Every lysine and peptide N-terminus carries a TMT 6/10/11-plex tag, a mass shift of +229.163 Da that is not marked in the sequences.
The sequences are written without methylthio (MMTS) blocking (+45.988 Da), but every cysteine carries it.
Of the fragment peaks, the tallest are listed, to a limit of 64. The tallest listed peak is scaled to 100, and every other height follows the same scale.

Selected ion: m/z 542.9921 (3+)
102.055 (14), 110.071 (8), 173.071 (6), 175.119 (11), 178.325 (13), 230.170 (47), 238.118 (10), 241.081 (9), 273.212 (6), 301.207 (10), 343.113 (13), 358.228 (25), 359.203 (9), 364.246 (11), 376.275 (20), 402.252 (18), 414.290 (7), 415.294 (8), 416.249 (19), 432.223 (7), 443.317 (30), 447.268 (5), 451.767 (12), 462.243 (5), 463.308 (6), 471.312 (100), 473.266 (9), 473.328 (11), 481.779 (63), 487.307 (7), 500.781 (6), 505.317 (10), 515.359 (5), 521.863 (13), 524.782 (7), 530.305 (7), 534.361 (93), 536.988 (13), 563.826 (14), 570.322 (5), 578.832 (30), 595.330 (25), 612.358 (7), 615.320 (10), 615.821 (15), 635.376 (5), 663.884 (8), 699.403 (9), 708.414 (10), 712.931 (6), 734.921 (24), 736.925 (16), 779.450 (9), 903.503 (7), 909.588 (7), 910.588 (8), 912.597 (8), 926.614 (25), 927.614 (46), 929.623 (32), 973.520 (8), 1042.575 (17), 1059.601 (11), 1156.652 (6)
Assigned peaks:
175.119 y1+
359.203 y3+
612.358 y5+
447.268 y8++
481.779 y9++
1059.601 y10+
530.305 y10++
1156.652 y11+
578.832 y11++
635.376 y12++
663.884 y13++
301.207 b1+
358.228 b2+
471.312 b3+
595.330 y5-NH3+
708.414 y6-NH3+
779.450 y7-NH3+
473.266 y9-NH3++
1042.575 y10-NH3+
570.322 y11-NH3++
273.212 a1+
443.317 a3+
536.988 prec-H2O+++
238.118 internal S[Dehydrated]PA
432.223 internal PPS[Dehydrated]PA
230.170 whole tag
Shortlist:
* AGLPPS[Dehydrated]PALPRPSR, 0.90
Modifications: dehydration on S6; Calculated mass: 1625.9568 Da; Precursor mass error: -1.5 ppm; Share of listed intensity explained: 47%; Cleavages seen: 9 of 13; Organism: Mus musculus

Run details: Taxonomy: Mus musculus. Recorded for this sample: strain: C57BL/6J; material: quadriceps muscle; extract: TiO2 phosphopeptide enrichment (acetyl-lysine flow-through); sex: female; mixed groups: young, aged, aged + Corylin, pooled reference. Protein cleavage by trypsin. Spectra were acquired on Orbitrap Fusion Lumos.